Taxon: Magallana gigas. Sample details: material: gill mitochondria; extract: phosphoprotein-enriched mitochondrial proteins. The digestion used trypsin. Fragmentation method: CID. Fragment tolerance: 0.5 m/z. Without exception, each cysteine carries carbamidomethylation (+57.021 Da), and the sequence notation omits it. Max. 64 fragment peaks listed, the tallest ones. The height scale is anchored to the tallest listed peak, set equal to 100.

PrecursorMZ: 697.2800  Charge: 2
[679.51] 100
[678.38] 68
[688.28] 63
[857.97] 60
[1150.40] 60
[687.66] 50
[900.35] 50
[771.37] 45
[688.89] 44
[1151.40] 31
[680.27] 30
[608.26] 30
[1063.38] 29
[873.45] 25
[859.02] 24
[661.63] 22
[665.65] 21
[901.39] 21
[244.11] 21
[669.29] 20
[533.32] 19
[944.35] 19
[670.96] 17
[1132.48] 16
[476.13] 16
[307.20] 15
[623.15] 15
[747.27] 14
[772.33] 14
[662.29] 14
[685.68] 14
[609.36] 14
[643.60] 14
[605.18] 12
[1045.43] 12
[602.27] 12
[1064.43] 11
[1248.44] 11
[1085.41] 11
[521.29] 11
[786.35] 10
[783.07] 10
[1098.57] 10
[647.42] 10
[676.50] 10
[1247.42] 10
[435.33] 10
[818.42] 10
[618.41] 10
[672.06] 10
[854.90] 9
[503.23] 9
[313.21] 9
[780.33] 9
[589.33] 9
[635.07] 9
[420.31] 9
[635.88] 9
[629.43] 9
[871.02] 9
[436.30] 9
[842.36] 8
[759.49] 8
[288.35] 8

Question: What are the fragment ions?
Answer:
y4+	521.29
y5+	608.26
y6+	771.37
y7+	900.35
y8+	1063.38
y9+	1150.40
b2+	244.11
b5+	623.15
b6+	786.35
b7+	873.45
b10+	1247.42
y4-H2O+	503.23
y8-H2O+	1045.43
y9-H2O+	1132.48
b4-H2O+	476.13
b5-H2O+	605.18
precursor-H2O++	688.28
y5+ isotope	609.36
y6+ isotope	772.33
y7+ isotope	901.39
y8+ isotope	1064.43
y9+ isotope	1151.40

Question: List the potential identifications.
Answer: DQSYEYSDQMK
Match confidence: 0.99
Competing matches: none found

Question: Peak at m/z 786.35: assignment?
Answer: The signal at m/z 786.35 is annotated b6+: the first 6 residues (DQSYEY), charge 1+.

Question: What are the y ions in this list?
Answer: y4, y5, y6, y7, y8 and y9.

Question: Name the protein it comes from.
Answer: Lon protease homolog, mitochondrial (CGI_10025364, K1REJ2), residues 403 to 413 (other genes whose proteins hold it: 3).

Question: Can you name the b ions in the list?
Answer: b2, b5, b6, b7 and b10.